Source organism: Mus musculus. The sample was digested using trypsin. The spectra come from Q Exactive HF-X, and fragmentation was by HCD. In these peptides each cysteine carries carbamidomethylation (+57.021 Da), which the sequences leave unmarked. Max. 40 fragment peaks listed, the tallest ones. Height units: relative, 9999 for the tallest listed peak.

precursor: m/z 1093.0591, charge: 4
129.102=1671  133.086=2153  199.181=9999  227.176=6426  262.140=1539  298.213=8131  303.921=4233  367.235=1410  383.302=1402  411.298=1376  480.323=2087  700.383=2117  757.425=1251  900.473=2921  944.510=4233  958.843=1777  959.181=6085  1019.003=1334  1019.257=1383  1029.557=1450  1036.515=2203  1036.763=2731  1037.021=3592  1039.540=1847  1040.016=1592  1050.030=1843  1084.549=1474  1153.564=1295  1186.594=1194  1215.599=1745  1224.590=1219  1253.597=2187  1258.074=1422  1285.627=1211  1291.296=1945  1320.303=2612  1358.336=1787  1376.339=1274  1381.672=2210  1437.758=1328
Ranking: {"LIALSIDSVEDHLAWSKDINAYN[+0.9840]GETPTEKLPFPIIDDK": "70%", "LIALSIDSVEDHLAWSKDIN[+0.9840]AYNGETPTEKLPFPIIDDK": "5%", "something unlisted": "25%"}
The peaks do not settle the modification site.
Observed mass: 4368.207 Da
What each peak is for the leading candidate: 199.181: a2; 298.213: b3; 227.176: b2; 944.510: y8; 1037.021: y37^4+ 13C2; 900.473: y16^2+; 1036.763: y37^4+ 13C; 1320.303: y35^3+; 1381.672: y37^3+; 1036.515: y37^4+; 1253.597: y33^3+; 700.383: y6; 480.323: b5-H2O; 1291.296: y34^3+; 1039.540: y18^2+; 129.102: y1-H2O; 262.140: y2; 383.302: a4; 411.298: b4; 1285.627: b23^2+